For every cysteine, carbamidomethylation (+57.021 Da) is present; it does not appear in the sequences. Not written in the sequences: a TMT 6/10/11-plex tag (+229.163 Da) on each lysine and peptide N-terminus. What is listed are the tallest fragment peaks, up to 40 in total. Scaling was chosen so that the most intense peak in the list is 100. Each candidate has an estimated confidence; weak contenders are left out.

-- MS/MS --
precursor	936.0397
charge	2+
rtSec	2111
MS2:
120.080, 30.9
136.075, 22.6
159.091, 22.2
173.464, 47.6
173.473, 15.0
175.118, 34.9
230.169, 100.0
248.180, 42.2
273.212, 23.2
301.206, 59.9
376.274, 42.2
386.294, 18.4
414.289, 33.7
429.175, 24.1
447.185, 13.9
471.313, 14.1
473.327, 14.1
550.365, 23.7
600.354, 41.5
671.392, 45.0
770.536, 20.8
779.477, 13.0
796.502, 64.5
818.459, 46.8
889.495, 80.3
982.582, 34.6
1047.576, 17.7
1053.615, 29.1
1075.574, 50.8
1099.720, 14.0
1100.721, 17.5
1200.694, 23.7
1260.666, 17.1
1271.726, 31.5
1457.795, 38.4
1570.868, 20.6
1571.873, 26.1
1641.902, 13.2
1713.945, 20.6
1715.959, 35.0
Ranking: {"ALGEAFAWPIQGLIR": 0.99}
Mods: only the fixed ones | Chemical formula: C86[13C]4H140N21[15N]O21 | Monoisotopic mass: 1870.0668 Da | Precursor mass error: -1.0 ppm | Matched intensity: 70% | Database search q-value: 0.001 | Protein: NADH dehydrogenase [ubiquinone] flavoprotein 1, mitochondrial (CTHT_0040970, G0SA46) | Location: 452-466 | Species: Chaetomium thermophilum | Termini: one end was not made by the enzyme
Interpreted peaks: 120.080 = imm(F), 159.091 = imm(W), 175.118 = y1, 230.169 = tag ion, 273.212 = a1, 301.206 = b1, 386.294 = a2, 414.289 = b2, 471.313 = b3, 600.354 = b4, 671.392 = b5, 779.477 = y7-NH3, 796.502 = y7, 818.459 = b6, 889.495 = b7, 982.582 = y8, 1047.576 = a8, 1053.615 = y9, 1075.574 = b8, 1200.694 = y10, 1271.726 = y11, 1457.795 = y13, 1570.868 = y14, 1571.873 = y14 13C

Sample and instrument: Sampled organism(s): Thermochaetoides thermophila. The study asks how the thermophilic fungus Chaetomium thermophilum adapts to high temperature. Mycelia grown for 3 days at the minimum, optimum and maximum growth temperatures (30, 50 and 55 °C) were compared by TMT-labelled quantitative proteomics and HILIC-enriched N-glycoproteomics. Conditions of this sample: strain: CGMCC 3.17990; material: mycelium; medium: CCM medium; time: 3 days growth; temperature: 30, 50 and 55 °C mixed in one TMT set; fraction: 14. Digestion: trypsin. The fragmentation method was HCD, and the measurements were made on Q Exactive Plus.